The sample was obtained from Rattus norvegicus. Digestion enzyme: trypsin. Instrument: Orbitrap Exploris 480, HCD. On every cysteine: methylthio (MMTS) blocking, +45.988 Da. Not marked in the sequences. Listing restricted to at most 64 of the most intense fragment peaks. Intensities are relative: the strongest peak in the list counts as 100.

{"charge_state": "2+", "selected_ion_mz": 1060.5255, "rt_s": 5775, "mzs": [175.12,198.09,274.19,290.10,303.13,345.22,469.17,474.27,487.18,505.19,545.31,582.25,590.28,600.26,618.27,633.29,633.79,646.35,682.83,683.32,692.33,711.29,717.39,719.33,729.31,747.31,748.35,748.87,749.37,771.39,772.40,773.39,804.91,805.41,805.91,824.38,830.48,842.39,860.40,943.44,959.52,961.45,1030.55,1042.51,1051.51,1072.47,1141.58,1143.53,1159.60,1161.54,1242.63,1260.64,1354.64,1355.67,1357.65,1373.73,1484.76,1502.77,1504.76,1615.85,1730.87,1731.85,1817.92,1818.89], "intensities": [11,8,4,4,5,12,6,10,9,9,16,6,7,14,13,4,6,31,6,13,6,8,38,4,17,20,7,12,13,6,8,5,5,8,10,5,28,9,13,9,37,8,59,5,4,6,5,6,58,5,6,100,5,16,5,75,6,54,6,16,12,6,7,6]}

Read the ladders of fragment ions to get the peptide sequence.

The precursor's neutral mass is 2119.036 Da, given m/z 1060.5255 and charge 2+.

y series from the C-terminal end, starting value H2O + H+ (19.018):
y1 175.12: +156.10 = R
y2 274.19: +99.07 = V
y3 345.22: +71.03 = A
y4 474.27: +129.05 = E
y5 545.31: +71.04 = A
y6 646.35: +101.04 = T
y7 717.39: +71.04 = A
y8 830.48: +113.09 = L/I
y9 959.52: +129.04 = E
y10 1030.55: +71.03 = A
y11 1159.60: +129.05 = E
y12 1260.64: +101.04 = T
y13 1373.73: +113.09 = L/I
y14 1502.77: +129.04 = E
y15 1615.85: +113.08 = L/I
y16 1730.87: +115.02 = D
y17 1817.92: +87.05 = S
How far from the last y ion to MH+? 302.12 = an unresolved gap

b series (read from the N-terminus; start 1.007, a proton):
b? 303.13: +302.12 = an unresolved gap
b? 505.19: +202.06 = a gap, perhaps A + M, or D + S
b? 618.27: +113.08 = L/I
b? 747.31: +129.04 = E
b? 860.40: +113.09 = L/I
b? 961.45: +101.05 = T
b? 1161.54: +200.09 = a gap, perhaps A + E

Putting the steps together: {302.12}SDLELTEAELATAEAVR. This is not a full sequence. L = Leu or Ile.

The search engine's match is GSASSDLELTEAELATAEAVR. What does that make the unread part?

302.12 Da is GSAS, whose residues add up to 302.123.
The peptide's calculated mass is 2119.028 Da.

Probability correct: 0.99
Peak annotations: 175.12 -> y(1)+ | 274.19 -> y(2)+ | 345.22 -> y(3)+ | 474.27 -> y(4)+ | 545.31 -> y(5)+ | 646.35 -> y(6)+ | 717.39 -> y(7)+ | 830.48 -> y(8)+ | 959.52 -> y(9)+ | 1030.55 -> y(10)+ | 1159.60 -> y(11)+ | 1260.64 -> y(12)+ | 1373.73 -> y(13)+ | 1502.77 -> y(14)+ | 1615.85 -> y(15)+ | 1730.87 -> y(16)+ | 1817.92 -> y(17)+ | 303.13 -> b(4)+ | 505.19 -> b(6)+ | 618.27 -> b(7)+ | 747.31 -> b(8)+ | 860.40 -> b(9)+ | 961.45 -> b(10)+ | 1161.54 -> b(12)+ | 1141.58 -> y(11)-H2O+ | 1242.63 -> y(12)-H2O+ | 1484.76 -> y(14)-H2O+ | 198.09 -> b(3)-H2O+ | 487.18 -> b(6)-H2O+ | 600.26 -> b(7)-H2O+ | 729.31 -> b(8)-H2O+ | 842.39 -> b(9)-H2O+ | 943.44 -> b(10)-H2O+ | 1072.47 -> b(11)-H2O+ | 1143.53 -> b(12)-H2O+ | 590.28 -> a(7)+ | 719.33 -> a(8)+ | 1051.51 -> prec-H2O++ | 290.10 -> SSD internal